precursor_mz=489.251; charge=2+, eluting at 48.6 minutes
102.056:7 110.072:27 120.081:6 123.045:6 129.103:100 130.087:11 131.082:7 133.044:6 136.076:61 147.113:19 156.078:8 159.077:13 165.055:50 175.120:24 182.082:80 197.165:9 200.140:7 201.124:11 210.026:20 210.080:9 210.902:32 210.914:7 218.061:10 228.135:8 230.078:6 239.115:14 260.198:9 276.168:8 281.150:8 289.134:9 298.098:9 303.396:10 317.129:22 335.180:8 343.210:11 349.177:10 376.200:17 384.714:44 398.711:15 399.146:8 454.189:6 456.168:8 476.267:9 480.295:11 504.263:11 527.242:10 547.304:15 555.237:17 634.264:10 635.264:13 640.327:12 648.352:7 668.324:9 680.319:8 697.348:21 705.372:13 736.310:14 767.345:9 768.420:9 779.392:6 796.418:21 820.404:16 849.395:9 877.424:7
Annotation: y1 (182.08), y2 (281.15), y5 (635.26), y6 (736.31), y7 (849.40), b4 (480.30), b5 (640.33), b6 (697.35), b6^2 (349.18), b7 (796.42), b7^2 (398.71), b6-NH3 (680.32), b7-NH3 (779.39), a7 (768.42), int(C[Carbamidomethyl]GV) (317.13), int(THC[Carbamidomethyl]) (399.15), int(HC[Carbamidomethyl]GV) (454.19), int(THC[Carbamidomethyl]G) (456.17), imm H (110.07), imm C(cam) (133.04), imm Y (136.08)
Interpretation: KITHC[Carbamidomethyl]GVY (confidence 0.99)
Modifications: carbamidomethylation on C5
Formula: C43H68N12O12S
Calculated mass: 976.4800 Da
Share of listed intensity explained: 37%
Bonds covered: 7 of 7
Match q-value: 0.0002
Measured neutral mass: 976.487 Da
Order taken from the database: none

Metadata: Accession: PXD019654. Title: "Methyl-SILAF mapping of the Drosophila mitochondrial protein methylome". The sample material stems from Drosophila melanogaster. Larvae grown on holidic food with light or isotope-labelled serine; total larval proteins reduced, alkylated, trypsin-digested, desalted on C18; LC-MS/MS on Q Exactive HF. Digestion protease: trypsin. MS2 fragmentation method: HCD.